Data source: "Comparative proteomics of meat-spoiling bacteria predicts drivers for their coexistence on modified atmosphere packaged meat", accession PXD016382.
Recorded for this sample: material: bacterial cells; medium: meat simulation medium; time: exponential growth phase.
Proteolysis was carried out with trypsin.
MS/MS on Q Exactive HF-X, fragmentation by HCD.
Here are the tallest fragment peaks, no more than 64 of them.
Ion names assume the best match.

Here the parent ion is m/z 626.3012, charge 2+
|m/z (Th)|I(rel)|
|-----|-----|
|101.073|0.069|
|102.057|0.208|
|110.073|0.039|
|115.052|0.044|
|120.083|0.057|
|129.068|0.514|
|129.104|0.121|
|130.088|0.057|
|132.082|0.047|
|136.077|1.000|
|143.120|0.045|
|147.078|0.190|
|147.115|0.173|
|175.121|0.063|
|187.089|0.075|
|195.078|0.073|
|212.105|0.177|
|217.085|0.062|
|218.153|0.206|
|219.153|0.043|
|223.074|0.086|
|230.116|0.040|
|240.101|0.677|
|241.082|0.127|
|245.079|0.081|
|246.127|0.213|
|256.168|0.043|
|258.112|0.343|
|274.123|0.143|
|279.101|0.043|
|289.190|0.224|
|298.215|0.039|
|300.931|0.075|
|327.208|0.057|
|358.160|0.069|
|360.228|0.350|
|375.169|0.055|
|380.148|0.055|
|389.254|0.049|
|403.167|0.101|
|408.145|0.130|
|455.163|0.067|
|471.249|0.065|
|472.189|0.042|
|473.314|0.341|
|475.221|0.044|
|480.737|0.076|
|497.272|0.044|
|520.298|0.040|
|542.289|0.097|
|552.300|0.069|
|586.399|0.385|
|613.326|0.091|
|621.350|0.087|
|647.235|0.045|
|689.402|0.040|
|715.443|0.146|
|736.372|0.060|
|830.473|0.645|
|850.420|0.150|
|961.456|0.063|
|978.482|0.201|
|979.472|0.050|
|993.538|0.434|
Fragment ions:
175.121,y1
389.254,y3
520.298,y4
621.350,y5
736.372,y6
850.420,y7
978.482,y8
274.123,b2
961.456,y8-17
480.737,y8-18^2
246.127,a2
101.073,Imm-Q
Sequence: SWQNDTMTIR (prob. 0.90)
PTMs: none
Elemental formula: C52H82N16O18S
Calculated monoisotopic mass: 1250.5714 Da
Error: +13.2 ppm
Explained intensity: 13%
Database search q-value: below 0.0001
Residues whose order the peaks leave open: S1-W2, T8-I9